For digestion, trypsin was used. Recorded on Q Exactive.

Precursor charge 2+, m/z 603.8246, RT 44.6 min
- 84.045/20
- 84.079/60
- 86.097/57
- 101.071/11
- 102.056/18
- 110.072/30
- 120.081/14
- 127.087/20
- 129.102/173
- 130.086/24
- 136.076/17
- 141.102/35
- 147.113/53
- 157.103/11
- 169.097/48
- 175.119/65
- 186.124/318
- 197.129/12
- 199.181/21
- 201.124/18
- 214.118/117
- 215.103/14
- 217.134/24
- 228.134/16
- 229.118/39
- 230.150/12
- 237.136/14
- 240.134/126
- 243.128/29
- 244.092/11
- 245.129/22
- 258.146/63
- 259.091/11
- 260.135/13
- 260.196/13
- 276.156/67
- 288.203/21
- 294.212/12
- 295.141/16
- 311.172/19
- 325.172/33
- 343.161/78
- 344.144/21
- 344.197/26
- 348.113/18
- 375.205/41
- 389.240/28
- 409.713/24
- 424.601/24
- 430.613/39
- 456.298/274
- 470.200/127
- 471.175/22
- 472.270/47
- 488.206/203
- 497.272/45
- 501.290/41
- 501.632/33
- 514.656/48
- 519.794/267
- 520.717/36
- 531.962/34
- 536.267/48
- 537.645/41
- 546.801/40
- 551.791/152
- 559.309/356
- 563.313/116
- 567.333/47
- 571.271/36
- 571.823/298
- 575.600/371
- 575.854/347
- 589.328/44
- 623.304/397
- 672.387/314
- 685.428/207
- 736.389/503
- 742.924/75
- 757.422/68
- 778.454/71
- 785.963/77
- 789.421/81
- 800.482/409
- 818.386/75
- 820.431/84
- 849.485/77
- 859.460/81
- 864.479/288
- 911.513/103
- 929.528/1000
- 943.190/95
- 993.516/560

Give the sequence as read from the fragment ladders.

Precursor record: m/z 603.8246 | charge 2+ | neutral mass 1205.635 Da.

From the C-terminus, the y series, with water plus one proton (19.018) as its origin:
y1 147.113: +128.095 = K
y2 276.156: +129.043 = E
y3 389.240: +113.084 = L/I
y4 536.267: +147.027 = M(+15.99)
y5 623.304: +87.037 = S
y6 736.389: +113.085 = L/I
y7 864.479: +128.090 = K
y8 993.516: +129.037 = E
Last y -> MH+ (whole peptide): 213.13 = perhaps G + R, or N + V (order unknown)

b series, N-terminal end first, starting from the mass of a proton (1.007):
b2 214.118: +213.111 = perhaps G + R, or N + V (order unknown)
b3 343.161: +129.043 = E

That gives <gap 213.111>EKLSM[+15.9949]LEK; these steps do not settle the rest. L is written for L/I.

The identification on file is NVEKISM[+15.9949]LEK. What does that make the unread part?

The gap of 213.111 is NV, calculated 213.111.
Peptide mass: 1205.633 Da (calculated).

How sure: almost certain
Annotated peaks: {"immonium E-H2O": 84.045, "immonium L/I": 86.097, "immonium E": 102.056, "y1-H2O": 129.102, "y1-NH3": 130.086, "y1": 147.113, "a2": 186.124, "b2": 214.118, "y2-H2O": 258.146, "y2": 276.156, "b3": 343.161, "y3": 389.240, "b7^2+": 409.713, "y8^2+": 497.272, "y4": 536.267, "y9^2+": 546.801, "y5-CH4SO": 559.309, "precursor-CH4SO^2+": 571.823, "y5": 623.304, "y6-CH4SO": 672.387, "y6": 736.389, "y7-CH4SO": 800.482, "y7": 864.479, "y8-CH4SO": 929.528, "y8": 993.516}